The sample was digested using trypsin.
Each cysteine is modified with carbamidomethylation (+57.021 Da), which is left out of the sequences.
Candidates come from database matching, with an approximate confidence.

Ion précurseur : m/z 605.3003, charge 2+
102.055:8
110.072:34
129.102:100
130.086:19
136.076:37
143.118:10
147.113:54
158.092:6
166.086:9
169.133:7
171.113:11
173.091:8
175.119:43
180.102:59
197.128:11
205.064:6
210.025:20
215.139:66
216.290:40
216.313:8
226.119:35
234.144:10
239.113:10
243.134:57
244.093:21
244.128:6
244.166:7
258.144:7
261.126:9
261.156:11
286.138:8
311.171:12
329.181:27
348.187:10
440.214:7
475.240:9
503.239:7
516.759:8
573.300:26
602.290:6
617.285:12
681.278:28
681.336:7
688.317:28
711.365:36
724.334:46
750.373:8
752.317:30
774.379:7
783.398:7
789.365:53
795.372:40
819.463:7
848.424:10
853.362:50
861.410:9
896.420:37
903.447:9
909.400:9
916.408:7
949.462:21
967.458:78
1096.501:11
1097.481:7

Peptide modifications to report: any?
Yes, the peptide carries oxidation on M2.

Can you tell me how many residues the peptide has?
The peptide has 10 residues.

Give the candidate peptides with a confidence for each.
LM[Oxidation]THSLYSNK, very strong

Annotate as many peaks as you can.
147.113 y1+
261.156 y2+
348.187 y3+
711.365 y6+
848.424 y7+
475.240 y8++
1096.501 y9+
261.126 b2+
129.102 y1-H2O+
130.086 y1-NH3+
244.128 y2-NH3+
197.128 b2-CH4SO+
681.336 b6-H2O+
573.300 precursor-CH4SO++
110.072 immonium H
136.076 immonium Y

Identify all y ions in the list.
y1, y2, y3, y6, y7, y8 and y9.

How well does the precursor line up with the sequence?
From the calculated m/z, 605.3003, an error of +0.1 ppm follows.

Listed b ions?
b2.

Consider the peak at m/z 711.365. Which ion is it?
The peak at m/z 711.365 is assigned to y6+, which represents the last 6 residues (SLYSNK), charge 1+.